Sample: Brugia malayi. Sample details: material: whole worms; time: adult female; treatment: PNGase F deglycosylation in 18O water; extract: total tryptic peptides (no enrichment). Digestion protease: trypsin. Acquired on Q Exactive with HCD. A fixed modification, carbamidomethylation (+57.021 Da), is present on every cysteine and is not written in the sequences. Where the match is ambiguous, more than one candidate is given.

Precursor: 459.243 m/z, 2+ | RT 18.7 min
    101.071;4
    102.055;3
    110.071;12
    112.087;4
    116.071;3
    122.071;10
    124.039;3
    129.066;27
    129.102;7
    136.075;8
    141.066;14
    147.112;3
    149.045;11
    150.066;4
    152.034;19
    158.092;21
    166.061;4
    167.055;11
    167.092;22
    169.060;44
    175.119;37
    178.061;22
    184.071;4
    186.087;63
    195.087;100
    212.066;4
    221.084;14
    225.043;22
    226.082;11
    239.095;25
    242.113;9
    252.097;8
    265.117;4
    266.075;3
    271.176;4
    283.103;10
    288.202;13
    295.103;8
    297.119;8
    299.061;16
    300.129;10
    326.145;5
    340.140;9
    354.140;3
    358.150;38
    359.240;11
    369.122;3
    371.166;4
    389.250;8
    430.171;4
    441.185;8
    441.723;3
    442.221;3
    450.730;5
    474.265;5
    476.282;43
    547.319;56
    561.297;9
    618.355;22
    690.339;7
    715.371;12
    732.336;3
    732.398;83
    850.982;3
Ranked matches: {"GQNAASTIR": "almost certain, 99%"}
Modifications: none | Molecular formula: C36H64N14O14 | Bonds covered: 7 of 8 | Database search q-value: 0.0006 | Measured neutral mass: 916.471 Da | Residues whose order the peaks leave open: G1-Q2
Peak assignments: y7 (732.398) | b2 (186.087) | y5 (547.319) | b2-NH3 (169.060) | y4 (476.282) | y1 (175.119) | y6 (618.355) | a2 (158.092) | y2 (288.202) | y7-NH3 (715.371) | b3 (300.129) | b3-NH3 (283.103) | y3 (389.250) | p-NH3++ (450.730) | b4 (371.166) | y2-NH3 (271.176) | Q immonium (101.071) | R-NH3 immonium (112.087) | b4-NH3 (354.140)